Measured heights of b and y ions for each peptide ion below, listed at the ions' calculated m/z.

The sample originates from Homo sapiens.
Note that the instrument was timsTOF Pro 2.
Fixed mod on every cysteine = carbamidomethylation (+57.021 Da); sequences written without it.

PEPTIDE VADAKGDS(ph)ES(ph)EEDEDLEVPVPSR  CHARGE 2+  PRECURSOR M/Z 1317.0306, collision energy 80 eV
286.1397 33 b3
357.1768 20 b4
359.2037 42 y3
458.2722 22 y4
485.2718 17 b5
542.2933 24 b6
555.3250 100 y5
654.3933 41 y6
657.3203 22 b7
783.4359 12 y7
896.5200 21 y8
953.3612 16 b9
1011.5469 19 y9
1140.5895 18 y10
1255.6165 16 y11
1384.6591 8 y12
1493.4717 14 b13
1850.6252 9 b16
1979.6678 3 b17

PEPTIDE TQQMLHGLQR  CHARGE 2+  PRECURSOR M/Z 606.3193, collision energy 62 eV
175.1190 38 y1
230.1135 97 b2
303.1775 58 y2
358.1721 95 b3
473.2831 69 y4
489.2126 38 b4
610.3420 52 y5
723.4260 100 y6
796.3770 47 b7
854.4665 75 y7
982.5251 56 y8

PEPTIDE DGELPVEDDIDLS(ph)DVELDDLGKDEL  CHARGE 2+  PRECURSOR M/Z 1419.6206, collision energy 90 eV
302.0983 100 b3
415.1823 74 b4
512.2351 100 b5
561.2878 85 y5
611.3035 89 b6
674.3719 31 y6
740.3461 82 b7
789.3989 81 y7
904.4258 87 y8
970.4000 16 b9
1083.4840 82 b10
1146.5525 15 y10
1245.6208 16 y11
1527.6462 42 y13
1692.6888 37 b15
1755.7572 68 y15
1821.7313 56 b16

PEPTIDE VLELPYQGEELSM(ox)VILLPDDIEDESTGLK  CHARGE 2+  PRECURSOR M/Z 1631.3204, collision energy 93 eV
213.1598 49 b2
342.2024 48 b3
418.2660 40 y4
455.2864 53 b4
505.2980 64 y5
552.3392 78 b5
634.3406 61 y6
843.4611 56 b7
878.4102 49 y8
1221.5481 33 y11
1318.6008 100 y12
1358.6838 53 b12
1657.8530 26 y15
1717.8717 11 b15
1830.9558 28 b16
1990.9889 31 y18